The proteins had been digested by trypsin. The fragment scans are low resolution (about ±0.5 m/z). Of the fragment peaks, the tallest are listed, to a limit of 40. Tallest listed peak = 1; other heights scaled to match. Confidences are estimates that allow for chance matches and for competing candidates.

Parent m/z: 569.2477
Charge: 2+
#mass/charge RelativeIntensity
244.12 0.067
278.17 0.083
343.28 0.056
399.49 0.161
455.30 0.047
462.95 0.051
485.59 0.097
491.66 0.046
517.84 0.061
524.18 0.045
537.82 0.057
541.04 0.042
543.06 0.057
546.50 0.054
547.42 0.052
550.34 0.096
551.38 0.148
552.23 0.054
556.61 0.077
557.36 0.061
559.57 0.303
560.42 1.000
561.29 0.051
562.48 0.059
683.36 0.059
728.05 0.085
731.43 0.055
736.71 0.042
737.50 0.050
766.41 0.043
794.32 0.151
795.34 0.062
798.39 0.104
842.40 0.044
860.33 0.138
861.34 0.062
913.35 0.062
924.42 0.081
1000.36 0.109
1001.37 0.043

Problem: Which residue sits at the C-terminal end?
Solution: Residue: lysine (K).

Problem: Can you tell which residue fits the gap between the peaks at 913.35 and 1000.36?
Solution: The gap comes to 87.01. The residue that fits is serine (S), residue mass 87.03.

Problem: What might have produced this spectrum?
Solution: HSDDLYEMK
Confidence: 99%

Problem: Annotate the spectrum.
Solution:
ion	m/z
p-H2O++	560.42
y_6++	399.49
b_7	860.33
y_8	1000.36
y_6	798.39
b_5-H2O	550.34
y_2	278.17
y_7	913.35
b_7 13C	861.34
y_5	683.36
b_6	731.43
b_4	455.30
b_7-H2O	842.40
y_8 13C	1001.37

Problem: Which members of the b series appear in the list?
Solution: b4, b6 and b7.

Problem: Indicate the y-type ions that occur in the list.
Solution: y2, y5, y6, y7 and y8.